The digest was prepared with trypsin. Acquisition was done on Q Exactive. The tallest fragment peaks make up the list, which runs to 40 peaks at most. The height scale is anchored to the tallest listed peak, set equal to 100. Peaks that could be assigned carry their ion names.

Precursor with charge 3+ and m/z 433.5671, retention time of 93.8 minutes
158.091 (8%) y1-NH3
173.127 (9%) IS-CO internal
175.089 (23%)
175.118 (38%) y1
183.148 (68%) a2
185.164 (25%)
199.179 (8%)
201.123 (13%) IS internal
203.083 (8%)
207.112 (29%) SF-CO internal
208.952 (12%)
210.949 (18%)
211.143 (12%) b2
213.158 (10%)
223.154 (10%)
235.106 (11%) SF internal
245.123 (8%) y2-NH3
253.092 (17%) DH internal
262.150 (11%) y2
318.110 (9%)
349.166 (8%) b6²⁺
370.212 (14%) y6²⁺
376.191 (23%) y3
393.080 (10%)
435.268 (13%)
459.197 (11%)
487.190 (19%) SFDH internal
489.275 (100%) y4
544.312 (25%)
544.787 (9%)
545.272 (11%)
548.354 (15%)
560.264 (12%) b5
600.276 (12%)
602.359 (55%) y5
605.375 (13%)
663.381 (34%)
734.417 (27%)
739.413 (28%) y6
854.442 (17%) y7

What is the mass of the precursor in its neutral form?
1297.679 Da, from (m/z − 1.00728) × 3.

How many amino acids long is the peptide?
Number of residues: 11.

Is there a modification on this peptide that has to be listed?
No, nothing to report.

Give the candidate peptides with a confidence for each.
1. PISFDHILNSR (confident)

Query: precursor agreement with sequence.
With a calculated m/z of 433.5666, the error comes to +1.2 ppm.